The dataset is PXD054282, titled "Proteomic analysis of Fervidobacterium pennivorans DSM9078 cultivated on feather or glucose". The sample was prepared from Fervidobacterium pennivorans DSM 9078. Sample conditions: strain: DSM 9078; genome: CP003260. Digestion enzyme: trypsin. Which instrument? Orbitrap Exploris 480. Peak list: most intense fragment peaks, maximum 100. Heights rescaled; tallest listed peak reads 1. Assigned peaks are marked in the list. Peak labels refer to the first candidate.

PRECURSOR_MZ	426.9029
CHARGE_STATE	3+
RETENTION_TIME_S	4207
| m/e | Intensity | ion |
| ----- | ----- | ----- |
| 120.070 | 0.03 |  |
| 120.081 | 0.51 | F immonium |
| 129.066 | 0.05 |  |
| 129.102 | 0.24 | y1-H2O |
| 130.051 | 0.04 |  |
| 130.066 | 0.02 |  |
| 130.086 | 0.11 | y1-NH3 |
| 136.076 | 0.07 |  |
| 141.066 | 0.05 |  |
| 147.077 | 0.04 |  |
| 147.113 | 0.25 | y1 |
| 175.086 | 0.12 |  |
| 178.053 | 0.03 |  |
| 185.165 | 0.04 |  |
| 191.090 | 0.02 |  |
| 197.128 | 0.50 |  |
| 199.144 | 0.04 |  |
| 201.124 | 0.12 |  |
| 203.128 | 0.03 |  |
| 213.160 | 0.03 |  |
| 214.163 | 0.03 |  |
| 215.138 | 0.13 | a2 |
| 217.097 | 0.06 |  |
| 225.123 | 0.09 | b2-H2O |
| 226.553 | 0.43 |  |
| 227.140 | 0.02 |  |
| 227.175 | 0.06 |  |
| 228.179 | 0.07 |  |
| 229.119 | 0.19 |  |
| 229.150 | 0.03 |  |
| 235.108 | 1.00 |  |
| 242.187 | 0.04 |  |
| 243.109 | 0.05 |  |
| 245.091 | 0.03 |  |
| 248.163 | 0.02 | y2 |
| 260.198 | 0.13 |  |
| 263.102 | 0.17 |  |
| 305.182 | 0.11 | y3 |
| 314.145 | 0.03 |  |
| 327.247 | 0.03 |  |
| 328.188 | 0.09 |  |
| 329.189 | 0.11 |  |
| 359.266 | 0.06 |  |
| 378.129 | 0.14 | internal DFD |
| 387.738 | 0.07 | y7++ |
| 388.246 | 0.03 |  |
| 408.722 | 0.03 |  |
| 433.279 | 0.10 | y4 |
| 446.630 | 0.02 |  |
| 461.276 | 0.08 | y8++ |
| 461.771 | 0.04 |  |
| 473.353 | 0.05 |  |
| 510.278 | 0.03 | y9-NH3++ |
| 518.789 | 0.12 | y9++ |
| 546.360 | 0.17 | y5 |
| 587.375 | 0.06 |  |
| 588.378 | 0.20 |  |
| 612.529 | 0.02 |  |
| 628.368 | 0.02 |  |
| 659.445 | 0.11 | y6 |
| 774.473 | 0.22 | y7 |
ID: ELDFDLLKGTK (confident, 99%)
Modifications: none; Error: +0.1 ppm; Bond coverage: 9 of 10; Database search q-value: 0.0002; Residues whose order the peaks leave open: E1-L2